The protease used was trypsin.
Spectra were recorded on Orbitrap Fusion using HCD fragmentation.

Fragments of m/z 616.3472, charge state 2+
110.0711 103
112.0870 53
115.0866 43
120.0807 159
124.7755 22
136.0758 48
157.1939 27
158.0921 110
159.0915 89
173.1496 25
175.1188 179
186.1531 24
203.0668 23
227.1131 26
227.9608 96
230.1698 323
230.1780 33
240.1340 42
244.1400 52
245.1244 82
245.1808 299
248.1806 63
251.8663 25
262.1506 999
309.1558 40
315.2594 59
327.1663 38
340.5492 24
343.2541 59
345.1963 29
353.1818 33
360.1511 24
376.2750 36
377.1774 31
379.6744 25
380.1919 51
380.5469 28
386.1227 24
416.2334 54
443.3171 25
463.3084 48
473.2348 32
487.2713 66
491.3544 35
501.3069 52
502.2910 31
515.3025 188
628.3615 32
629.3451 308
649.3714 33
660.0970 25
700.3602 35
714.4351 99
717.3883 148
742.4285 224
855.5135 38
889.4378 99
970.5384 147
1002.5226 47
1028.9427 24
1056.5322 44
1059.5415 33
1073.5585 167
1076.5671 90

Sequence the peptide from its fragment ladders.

Precursor m/z 616.3472, charge 2+, neutral mass 1230.680 Da.

y series read C-terminus first; origin at water plus a proton (19.018):
y1 175.1188: +156.1010 = R
y2 262.1506: +87.0318 = S
y3 377.1774: +115.0268 = D
y? 717.3883: +340.2109 = residues not identified by this step
y? 889.4378: +172.0495 = a gap that could be D + G
Going from the last y ion to the whole peptide (MH+): 342.25 = L/I with the terminal +229.16

Series: b; read from: N-terminus; start: a proton (1.007):
b1 343.2541: +342.2468 = L/I with the terminal +229.16
b3 515.3025: +172.0484 = a gap that could be D + G
b4 629.3451: +114.0426 = N
b5 742.4285: +113.0834 = L/I
b6 855.5135: +113.0850 = L/I
b7 970.5384: +115.0249 = D
The last b ion falls 243.14 short of MH+ minus water, which corresponds to a gap that could be R + S

So far the sequence reads (tmt)-L<172.0484>NLLDSR, with masses in place of the unread parts. L stands for leucine or isoleucine, which have the same mass.

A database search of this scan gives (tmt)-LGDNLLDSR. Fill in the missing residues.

The gap of 172.0484 is GD, calculated 172.048.
Total: 1230.677 Da calculated, 1230.680 Da from the precursor.

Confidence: firm, 99%
Labelled peaks:
m/z 175.1188: y1 +R
m/z 262.1506: y2 +S
m/z 377.1774: y3 +D
m/z 717.3883: y6 +NLL
m/z 889.4378: y8 +GD
m/z 343.2541: b1 +(tmt)-L
m/z 515.3025: b3 +GD
m/z 629.3451: b4 +N
m/z 742.4285: b5 +L
m/z 855.5135: b6 +L
m/z 970.5384: b7 +D
m/z 158.0921: y1-NH3
m/z 244.1400: y2-H2O
m/z 245.1244: y2-NH3
m/z 360.1511: y3-NH3
m/z 473.2348: y4-NH3
m/z 700.3602: y6-NH3
m/z 315.2594: a1
m/z 714.4351: a5
m/z 203.0668: int(DS)
m/z 112.0870: Imm-R-NH3
m/z 230.1698: tag ion